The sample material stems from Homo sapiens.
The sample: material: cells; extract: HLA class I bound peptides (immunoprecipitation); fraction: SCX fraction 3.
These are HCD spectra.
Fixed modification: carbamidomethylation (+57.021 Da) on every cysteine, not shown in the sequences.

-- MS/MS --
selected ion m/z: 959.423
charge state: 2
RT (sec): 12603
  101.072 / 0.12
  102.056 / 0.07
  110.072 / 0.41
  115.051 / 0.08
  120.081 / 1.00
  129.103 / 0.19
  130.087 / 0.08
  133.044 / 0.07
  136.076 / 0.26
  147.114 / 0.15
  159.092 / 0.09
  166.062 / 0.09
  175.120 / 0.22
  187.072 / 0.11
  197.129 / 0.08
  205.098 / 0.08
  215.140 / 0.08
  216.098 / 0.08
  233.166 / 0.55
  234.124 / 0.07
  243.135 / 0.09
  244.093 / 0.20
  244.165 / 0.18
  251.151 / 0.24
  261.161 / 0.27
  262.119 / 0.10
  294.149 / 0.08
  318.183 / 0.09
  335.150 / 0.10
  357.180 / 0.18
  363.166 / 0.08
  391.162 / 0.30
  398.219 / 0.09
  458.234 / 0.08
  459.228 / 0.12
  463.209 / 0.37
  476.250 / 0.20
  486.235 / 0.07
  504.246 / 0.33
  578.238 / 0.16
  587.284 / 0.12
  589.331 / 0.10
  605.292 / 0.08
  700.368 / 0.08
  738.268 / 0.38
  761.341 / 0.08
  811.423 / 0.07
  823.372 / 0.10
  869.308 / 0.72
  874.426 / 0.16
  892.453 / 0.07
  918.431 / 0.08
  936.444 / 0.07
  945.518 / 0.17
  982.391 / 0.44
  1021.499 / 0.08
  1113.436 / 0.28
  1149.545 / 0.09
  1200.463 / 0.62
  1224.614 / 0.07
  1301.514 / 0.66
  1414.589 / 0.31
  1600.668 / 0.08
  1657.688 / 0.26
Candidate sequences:
- IFGGELTSMIMCDQCR	99%
Mods: only the fixed ones
Molecular formula: C78H128N22O26S4
Theoretical neutral mass: 1916.8253 Da
Share of listed intensity explained: 72%
Observed mass: 1916.831 Da
Stretches of unproven order: I1-F2, G4-E5
Fragment matches:
imm. Q: 101.072
imm. E: 102.056
int. GG: 115.051
imm. F: 120.081
imm. C(cam): 133.044
y1: 175.120
int. GE: 187.072
int. LT-H2O: 197.129
int. FG: 205.098
int. LT: 215.140
int. DQ-CO: 216.098
a2: 233.166
int. EL: 243.135
int. DQ: 244.093
b2: 261.161
int. FGG: 262.119
b3: 318.183
y2: 335.150
int. GGEL: 357.180
int. FGGE: 391.162
y3: 463.209
a5: 476.250
b5-H2O: 486.235
b5: 504.246
y4: 578.238
b7-H2O: 700.368
y5: 738.268
y6: 869.308
b9: 936.444
y7: 982.391
y8: 1113.436
y9: 1200.463
y10: 1301.514
y11: 1414.589
y13: 1600.668
y14: 1657.688